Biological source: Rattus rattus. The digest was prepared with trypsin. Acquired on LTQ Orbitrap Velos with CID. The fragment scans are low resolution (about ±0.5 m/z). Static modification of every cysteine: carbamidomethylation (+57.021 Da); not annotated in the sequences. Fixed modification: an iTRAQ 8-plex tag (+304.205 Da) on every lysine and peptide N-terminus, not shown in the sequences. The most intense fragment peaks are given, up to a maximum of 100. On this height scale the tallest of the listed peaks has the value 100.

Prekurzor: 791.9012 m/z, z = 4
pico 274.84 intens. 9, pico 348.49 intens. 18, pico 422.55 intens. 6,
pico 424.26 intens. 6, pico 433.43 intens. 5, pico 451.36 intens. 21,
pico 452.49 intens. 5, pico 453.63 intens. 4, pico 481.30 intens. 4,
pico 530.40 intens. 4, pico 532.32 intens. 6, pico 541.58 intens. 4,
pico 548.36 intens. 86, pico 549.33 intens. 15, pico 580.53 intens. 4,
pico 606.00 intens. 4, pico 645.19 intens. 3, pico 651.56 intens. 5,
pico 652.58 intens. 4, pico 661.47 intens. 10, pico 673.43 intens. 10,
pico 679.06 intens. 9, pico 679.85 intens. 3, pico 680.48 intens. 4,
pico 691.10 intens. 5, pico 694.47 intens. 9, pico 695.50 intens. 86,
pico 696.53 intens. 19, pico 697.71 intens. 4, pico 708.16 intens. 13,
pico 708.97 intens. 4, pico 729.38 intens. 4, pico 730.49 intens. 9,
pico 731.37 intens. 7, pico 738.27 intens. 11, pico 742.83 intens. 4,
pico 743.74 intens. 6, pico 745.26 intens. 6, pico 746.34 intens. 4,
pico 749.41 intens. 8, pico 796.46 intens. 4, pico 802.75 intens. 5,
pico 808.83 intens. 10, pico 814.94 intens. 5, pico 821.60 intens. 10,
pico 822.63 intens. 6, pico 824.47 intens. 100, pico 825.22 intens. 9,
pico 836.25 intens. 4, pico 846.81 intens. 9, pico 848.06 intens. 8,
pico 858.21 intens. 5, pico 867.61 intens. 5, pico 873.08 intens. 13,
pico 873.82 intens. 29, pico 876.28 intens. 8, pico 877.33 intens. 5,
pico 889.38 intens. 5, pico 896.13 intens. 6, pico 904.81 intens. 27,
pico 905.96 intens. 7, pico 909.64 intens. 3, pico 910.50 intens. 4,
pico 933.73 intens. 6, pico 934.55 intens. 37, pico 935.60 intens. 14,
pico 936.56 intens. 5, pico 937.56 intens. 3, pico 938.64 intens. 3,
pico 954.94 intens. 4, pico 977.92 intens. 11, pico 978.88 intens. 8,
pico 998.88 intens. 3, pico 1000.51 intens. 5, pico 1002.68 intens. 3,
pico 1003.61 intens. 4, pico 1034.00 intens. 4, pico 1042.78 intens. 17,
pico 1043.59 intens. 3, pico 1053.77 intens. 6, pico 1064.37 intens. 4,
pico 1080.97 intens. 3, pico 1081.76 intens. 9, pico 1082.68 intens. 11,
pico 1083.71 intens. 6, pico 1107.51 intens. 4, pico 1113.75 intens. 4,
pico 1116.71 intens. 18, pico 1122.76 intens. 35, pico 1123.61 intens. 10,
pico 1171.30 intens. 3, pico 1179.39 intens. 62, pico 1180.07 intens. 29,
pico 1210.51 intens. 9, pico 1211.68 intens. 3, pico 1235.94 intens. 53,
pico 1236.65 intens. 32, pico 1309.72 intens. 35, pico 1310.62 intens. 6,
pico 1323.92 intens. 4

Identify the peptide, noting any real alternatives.
GAVECLFEM[Oxidation]GFEEGETHLIFPK
Estimated confidence: 99%

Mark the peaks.
274.84	y2++
348.49	y3++
451.36	y1
452.49	y1 13C
532.32	b3
548.36	y2
549.33	y2 13C
661.47	b4
673.43	y9++
695.50	y3
696.53	y3 13C
821.60	b5
822.63	b5 13C
876.28	y12++
904.81	y13++
910.50	b13++
934.55	b6
935.60	b6 13C
977.92	y14++
1042.78	y15++
1081.76	b7
1122.76	b17++
1179.39	b18++
1210.51	b8
1211.68	b8 13C
1235.94	b19++

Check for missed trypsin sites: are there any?
Zero.

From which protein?
Peptide-N(4)-(N-acetyl-beta-glucosaminyl)asparagine amidase (Ngly1, Q5XI55, Rattus norvegicus), residues 70 to 91.

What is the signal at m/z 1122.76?
Ion b17++ is the peak at m/z 1122.76: the first 17 residues (GAVECLFEMGFEEGETH), charge 2+.

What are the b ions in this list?
b3, b4, b5, b6, b7, b8, b13, b17, b18 and b19.